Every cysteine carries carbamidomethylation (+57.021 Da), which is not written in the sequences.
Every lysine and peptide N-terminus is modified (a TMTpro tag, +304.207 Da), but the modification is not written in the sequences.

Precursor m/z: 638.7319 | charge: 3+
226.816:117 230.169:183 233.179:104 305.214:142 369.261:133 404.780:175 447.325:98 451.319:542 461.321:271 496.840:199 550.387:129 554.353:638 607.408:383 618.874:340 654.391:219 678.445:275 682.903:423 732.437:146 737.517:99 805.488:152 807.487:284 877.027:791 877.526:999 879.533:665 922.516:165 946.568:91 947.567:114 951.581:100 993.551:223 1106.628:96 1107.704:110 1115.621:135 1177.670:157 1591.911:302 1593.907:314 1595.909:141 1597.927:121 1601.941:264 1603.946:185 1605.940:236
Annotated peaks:
* 305.214 = intact tag
* 369.261 = b1^2
* 404.780 = b2^2
* 451.319 = y1
* 461.321 = b3^2
* 496.840 = b4^2
* 550.387 = y2
* 554.353 = b5^2
* 607.408 = y3
* 618.874 = b6^2
* 654.391 = b7^2
* 678.445 = y4
* 682.903 = b8^2
* 732.437 = b9^2
* 737.517 = b1
* 807.487 = y5
* 922.516 = y6
* 993.551 = y7
* 1106.628 = y8
* 1107.704 = b5
* 1177.670 = y9
Suggested sequence: KALADEAGVK [confident, 99%]
Monoisotopic mass: 1913.1767 Da
Precursor mass error: -1.5 ppm
Explained intensity: 50%
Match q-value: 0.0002
Species: Bdellovibrio bacteriovorus
Residues the ladder does not order: none

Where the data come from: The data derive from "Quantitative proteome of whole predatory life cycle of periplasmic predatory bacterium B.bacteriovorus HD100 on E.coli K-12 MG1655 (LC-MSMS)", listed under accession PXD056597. Source species: Bdellovibrio bacteriovorus HD100. Sample conditions: strain: HD100 and K-12 MG1655; material: cell pellet; genotype: wild type; medium: Ca/HEPES buffer. Digestion was done with trypsin. Data acquired on Orbitrap Fusion Lumos.